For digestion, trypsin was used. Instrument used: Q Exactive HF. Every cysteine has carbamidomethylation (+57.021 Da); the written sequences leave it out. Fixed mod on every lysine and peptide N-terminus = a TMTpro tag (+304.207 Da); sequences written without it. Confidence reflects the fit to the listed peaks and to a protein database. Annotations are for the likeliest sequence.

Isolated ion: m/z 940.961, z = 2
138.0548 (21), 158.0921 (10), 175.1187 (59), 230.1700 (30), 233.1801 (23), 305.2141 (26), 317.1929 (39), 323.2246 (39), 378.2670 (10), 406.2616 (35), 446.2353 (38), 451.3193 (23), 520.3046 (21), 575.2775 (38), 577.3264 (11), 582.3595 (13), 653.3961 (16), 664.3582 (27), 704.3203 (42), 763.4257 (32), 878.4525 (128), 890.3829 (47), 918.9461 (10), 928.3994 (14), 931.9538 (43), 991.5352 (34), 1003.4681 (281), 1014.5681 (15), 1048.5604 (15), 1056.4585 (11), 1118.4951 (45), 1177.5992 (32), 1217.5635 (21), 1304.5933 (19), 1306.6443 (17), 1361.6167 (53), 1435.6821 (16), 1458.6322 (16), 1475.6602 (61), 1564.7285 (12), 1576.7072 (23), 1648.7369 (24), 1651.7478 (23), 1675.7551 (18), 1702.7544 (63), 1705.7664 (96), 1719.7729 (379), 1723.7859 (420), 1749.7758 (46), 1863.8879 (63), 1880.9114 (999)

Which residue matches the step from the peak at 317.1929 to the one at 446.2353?
With a residue mass of 129.0426, glutamate (E) matches the gap of 129.0424.

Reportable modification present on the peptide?
None.

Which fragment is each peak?
175.12 -> y1 +R, 317.19 -> y3 +AA, 446.24 -> y4 +E, 575.28 -> y5 +E, 704.32 -> y6 +E, 890.38 -> y8 +GE, 1003.47 -> y9 +L, 1118.50 -> y10 +D, 1217.56 -> y11 +V, 1304.59 -> y12 +S, 1361.62 -> y13 +G, 1475.66 -> y14 +N, 406.26 -> b1 +T, 520.30 -> b2 +N, 577.33 -> b3 +G, 664.36 -> b4 +S, 763.43 -> b5 +V, 878.45 -> b6 +D, 991.54 -> b7 +L, 1048.56 -> b8 +G, 1177.60 -> b9 +E, 1306.64 -> b10 +E, 1435.68 -> b11 +E, 1564.73 -> b12 +E, 158.09 -> y1-NH3, 1458.63 -> y14-NH3, 378.27 -> a1, 931.95 -> precursor-H2O^2, 1880.91 -> precursor, 305.21 -> intact tag

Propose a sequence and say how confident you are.
TNGSVDLGEEEEAAR
Reliability: very strong, 99%

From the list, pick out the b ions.
b1, b2, b3, b4, b5, b6, b7, b8, b9, b10, b11 and b12.

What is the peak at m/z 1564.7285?
The peak at m/z 1564.7285 is assigned to b12, which represents the first 12 residues (TNGSVDLGEEEE), charge 1+.

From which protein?
55 kDa erythrocyte membrane protein (Mpp1, Q6F6B2), residues 54 to 68.